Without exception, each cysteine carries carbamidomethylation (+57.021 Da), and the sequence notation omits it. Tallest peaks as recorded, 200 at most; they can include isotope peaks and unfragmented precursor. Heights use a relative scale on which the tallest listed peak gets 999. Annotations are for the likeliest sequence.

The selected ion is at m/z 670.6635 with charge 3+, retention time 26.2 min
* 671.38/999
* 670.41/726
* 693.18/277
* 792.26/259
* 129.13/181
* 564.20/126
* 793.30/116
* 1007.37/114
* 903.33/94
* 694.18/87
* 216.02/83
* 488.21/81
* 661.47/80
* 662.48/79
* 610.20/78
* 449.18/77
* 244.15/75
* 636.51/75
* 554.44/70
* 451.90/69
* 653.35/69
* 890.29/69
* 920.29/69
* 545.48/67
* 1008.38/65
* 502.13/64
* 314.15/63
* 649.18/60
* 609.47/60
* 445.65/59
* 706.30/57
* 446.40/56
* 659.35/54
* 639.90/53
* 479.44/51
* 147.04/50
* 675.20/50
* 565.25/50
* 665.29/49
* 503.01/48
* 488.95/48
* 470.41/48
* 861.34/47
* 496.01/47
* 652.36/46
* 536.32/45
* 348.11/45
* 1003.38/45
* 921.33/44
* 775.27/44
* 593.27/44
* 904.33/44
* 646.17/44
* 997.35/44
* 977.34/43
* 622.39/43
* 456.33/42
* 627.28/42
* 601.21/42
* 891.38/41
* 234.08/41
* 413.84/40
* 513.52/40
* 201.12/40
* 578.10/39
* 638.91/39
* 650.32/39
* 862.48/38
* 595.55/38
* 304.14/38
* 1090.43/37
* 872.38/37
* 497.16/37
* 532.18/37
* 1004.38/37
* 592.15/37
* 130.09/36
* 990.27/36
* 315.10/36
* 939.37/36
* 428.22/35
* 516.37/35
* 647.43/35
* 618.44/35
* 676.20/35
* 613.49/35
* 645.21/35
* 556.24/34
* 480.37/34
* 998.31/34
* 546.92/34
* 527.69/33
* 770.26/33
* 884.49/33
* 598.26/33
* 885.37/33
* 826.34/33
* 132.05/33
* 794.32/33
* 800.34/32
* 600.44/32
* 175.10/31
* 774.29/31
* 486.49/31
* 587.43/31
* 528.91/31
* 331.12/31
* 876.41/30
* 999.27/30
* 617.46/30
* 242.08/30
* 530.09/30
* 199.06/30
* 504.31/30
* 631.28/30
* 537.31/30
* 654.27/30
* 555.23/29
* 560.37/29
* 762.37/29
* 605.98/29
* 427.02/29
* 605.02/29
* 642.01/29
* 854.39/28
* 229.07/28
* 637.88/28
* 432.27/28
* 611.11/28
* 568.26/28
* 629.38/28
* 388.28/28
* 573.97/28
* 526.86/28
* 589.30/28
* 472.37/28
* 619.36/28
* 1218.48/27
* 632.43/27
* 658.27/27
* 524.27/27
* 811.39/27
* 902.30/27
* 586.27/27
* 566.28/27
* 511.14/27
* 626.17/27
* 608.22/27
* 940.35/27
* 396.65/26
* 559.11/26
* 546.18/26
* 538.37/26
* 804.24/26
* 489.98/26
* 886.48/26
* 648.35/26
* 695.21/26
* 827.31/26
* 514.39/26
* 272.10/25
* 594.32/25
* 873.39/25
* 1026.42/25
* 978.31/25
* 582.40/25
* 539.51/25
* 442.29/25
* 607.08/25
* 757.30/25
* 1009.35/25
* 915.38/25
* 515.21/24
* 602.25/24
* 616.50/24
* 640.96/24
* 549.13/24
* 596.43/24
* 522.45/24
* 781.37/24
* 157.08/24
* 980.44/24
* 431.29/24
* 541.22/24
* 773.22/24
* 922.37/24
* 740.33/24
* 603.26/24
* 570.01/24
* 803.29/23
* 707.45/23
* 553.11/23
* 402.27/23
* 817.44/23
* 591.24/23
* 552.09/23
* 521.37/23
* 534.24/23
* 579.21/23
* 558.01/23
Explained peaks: 147.04 is y1, 234.08 is y2, 348.11 is y3, 449.18 is y4, 564.20 is y5, 693.18 is y6, 792.26 is y7, 920.29 is y8, 1007.37 is y9, 504.31 is y9^2+, 242.08 is b2, 646.17 is b5, 890.29 is b7, 1003.38 is b8, 502.13 is b8^2+, 1090.43 is b9, 1218.48 is b10, 659.35 is b11^2+, 781.37 is b13^2+, 129.13 is y1-H2O, 903.33 is y8-NH3, 757.30 is b6-H2O, 565.25 is y5 isotope, 694.18 is y6 isotope, 793.30 is y7 isotope, 891.38 is b7 isotope, 904.33 is y8-NH3 isotope, 921.33 is y8 isotope, 1008.38 is y9 isotope
Best candidate: IKKM(+15.99)EEDLSQVEDTNSK - near certain
Elemental formula: C82H140N22O34S
Precursor mass error: +3.2 ppm
Intensity explained: 23%
Bonds covered: 12 of 16
From protein: Uncharacterized protein (A0A913XA20)
Observed mass: 2008.969 Da
Order not shown by the fragments: I1-K2, K3-E5, E6-D7

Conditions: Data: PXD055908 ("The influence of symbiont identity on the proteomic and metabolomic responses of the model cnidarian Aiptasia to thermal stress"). The origin of the sample is Exaiptasia diaphana. Recorded for this sample: material: host tissue fraction (symbionts removed). Proteins were proteolysed with trypsin. Spectra were acquired by HCD fragmentation; the instrument was Orbitrap Fusion Lumos. Fragment masses are of low resolution, good to about 0.5 m/z.